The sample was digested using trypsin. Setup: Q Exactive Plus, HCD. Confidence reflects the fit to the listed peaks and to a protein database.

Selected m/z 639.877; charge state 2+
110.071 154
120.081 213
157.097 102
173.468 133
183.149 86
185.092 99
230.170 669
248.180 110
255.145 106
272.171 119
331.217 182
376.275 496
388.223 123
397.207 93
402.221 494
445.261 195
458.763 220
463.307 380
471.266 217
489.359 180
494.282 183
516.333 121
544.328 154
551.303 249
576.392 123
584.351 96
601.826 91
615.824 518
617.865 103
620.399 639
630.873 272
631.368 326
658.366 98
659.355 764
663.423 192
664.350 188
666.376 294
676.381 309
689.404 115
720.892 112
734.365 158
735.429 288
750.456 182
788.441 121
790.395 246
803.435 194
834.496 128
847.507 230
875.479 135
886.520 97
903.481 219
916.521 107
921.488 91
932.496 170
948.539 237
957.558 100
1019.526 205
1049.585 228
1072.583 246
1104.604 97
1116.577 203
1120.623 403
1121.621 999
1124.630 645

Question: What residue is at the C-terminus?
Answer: Residue: lysine (K).

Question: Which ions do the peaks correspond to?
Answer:
- 376.28: y1 +K(tmt)
- 489.36: y2 +L
- 620.40: y3 +M
- 735.43: y4 +D
- 834.50: y5 +V
- 948.54: y6 +N
- 331.22: b1 +(tmt)-T
- 445.26: b2 +N
- 544.33: b3 +V
- 659.36: b4 +D
- 790.40: b5 +M
- 903.48: b6 +L
- 516.33: a3
- 875.48: a6
- 630.87: precursor-H2O^2+
- 631.37: precursor-NH3^2+
- 230.17: tag ion

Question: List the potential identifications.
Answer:
1. (tmt)-TNVDMLK(tmt) (very strong, 99%)

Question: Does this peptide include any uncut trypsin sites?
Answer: Missed cleavages: none.

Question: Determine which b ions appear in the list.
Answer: b1, b2, b3, b4, b5 and b6.

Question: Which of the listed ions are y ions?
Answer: y1, y2, y3, y4, y5 and y6.